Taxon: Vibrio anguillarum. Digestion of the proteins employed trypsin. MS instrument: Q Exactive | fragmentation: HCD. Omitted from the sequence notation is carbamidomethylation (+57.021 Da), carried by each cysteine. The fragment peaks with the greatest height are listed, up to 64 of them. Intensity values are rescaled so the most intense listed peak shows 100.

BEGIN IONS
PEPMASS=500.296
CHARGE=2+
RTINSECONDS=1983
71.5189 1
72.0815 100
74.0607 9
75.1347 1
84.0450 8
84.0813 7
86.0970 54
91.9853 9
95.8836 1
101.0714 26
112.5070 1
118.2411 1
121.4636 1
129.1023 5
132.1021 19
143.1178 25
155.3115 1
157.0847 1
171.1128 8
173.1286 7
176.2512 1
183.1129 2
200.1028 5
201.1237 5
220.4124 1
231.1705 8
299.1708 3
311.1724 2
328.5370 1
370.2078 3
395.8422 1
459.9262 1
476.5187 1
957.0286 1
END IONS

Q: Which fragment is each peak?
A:
imm(V)	72.0815
imm(L/I)	86.0970
imm(Q)	101.0714
a(2)	143.1178
y(1)	132.1021
imm(T)	74.0607
b(2)	171.1128
imm(Q-NH3)	84.0450
y(2)	231.1705
internal VT-CO	173.1286
internal QA	200.1028
internal VT	201.1237
b(3)	299.1708
b(4)	370.2078
internal VT-H2O	183.1129

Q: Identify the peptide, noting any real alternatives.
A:
#1 GLQAAQVTVL: 0.99

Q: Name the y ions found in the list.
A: y1 and y2.